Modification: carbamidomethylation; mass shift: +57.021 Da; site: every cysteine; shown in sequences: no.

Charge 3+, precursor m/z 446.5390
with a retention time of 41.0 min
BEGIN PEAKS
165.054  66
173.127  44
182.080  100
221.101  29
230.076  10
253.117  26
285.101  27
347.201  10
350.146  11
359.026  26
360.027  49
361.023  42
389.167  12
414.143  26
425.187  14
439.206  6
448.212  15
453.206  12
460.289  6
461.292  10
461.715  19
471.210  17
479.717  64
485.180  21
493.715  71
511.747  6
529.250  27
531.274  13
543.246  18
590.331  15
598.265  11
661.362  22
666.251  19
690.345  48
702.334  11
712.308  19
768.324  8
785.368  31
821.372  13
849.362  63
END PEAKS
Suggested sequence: M[Oxidation]HEALNHHVAY
Confidence in the match: 0.99
Formula: C58H84N18O17S; Theoretical neutral mass: 1336.5983 Da; Precursor error: -2.3 ppm; Backbone bonds with an ion: 9 of 10; Protein: Molybdopterin oxidoreductase (B9G79_10815, A0A1Z3N9B4); Position in protein: 390-400; Protein's organism: Bdellovibrio bacteriovorus; Stretches of unproven order: M1-H2
Ions assigned: 182.080 is y1; 493.715 is b8^2; 849.362 is b7; 785.368 is b7-CH4SO; 221.101 is b2-CH4SO; 285.101 is b2; 253.117 is y2; 414.143 is b3; 485.180 is b4; 712.308 is b6; 543.246 is b9^2; 425.187 is b7^2; 821.372 is a7; 389.167 is int NHH; 598.265 is b5; 350.146 is b3-CH4SO

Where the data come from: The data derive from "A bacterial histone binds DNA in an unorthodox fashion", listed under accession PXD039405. Digestion of the proteins employed trypsin. The experiment used HCD for fragmentation.